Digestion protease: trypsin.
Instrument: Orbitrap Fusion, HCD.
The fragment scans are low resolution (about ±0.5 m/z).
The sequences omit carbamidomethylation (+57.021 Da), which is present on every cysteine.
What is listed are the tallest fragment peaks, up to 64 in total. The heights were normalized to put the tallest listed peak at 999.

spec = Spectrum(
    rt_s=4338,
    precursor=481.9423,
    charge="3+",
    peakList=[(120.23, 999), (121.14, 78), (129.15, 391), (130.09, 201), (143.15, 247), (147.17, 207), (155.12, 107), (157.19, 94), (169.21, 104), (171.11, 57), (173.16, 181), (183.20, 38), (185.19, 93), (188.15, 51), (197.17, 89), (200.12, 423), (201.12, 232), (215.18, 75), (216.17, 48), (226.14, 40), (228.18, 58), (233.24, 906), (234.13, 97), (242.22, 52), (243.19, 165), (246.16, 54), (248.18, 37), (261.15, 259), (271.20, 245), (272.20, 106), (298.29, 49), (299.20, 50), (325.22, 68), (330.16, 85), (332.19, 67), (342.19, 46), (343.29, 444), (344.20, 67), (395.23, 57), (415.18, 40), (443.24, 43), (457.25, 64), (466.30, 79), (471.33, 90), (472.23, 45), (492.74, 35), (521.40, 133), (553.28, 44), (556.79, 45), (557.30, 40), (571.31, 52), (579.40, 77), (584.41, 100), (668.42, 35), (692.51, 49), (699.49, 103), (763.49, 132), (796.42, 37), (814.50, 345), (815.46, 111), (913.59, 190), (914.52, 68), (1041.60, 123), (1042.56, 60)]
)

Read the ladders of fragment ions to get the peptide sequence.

The precursor's neutral mass is 1442.805 Da, given m/z 481.9423 and charge 3+.

y ions read from the C-terminal end; the starting point is water plus a proton (19.018):
y1 147.17: +128.15 = K/Q
y2 246.16: +98.99 = V
y3 343.29: +97.13 = P
y4 471.33: +128.04 = K/Q
y5 584.41: +113.08 = L/I
y6 699.49: +115.08 = D
y7 814.50: +115.01 = D
y8 913.59: +99.09 = V
y? 1041.60: +128.01 = a gap that fits K/Q, or A + G (order open)
MH+ exceeds the last y ion by 402.21, corresponding to a gap that this step does not resolve

b ladder as read from the N-terminus, with a proton (1.007) as the base:
b2 261.15: +260.14 = a gap that fits E + M, or F + L/I, or L/I + M(+15.99), or P + Y (order open)
b3 332.19: +71.04 = A

The complement of y 1041.60 lies 71.03 from b 332.19: A

Putting the steps together: <260.14>AA<128.01>VDDL(K/Q)PV(K/Q). This is not a full sequence. L = Leu or Ile.

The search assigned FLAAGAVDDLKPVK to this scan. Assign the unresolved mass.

260.14 Da is FL, whose residues add up to 260.152.
128.01 Da is GA, whose residues add up to 128.059.
Its calculated mass is 1442.813 Da, and the precursor gives 1442.805.

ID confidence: confident
Labelled peaks: {"147.17": "y1", "246.16": "y2", "343.29": "y3", "471.33": "y4", "584.41": "y5", "699.49": "y6", "814.50": "y7", "913.59": "y8", "457.25": "y8++", "492.74": "y9++", "1041.60": "y10", "521.40": "y10++", "556.79": "y11++", "261.15": "b2", "332.19": "b3", "129.15": "y1-H2O", "228.18": "y2-H2O", "325.22": "y3-H2O", "243.19": "b2-H2O", "233.24": "a2", "120.23": "imm F", "815.46": "y7 isotope", "914.52": "y8 isotope", "1042.56": "y10 isotope"}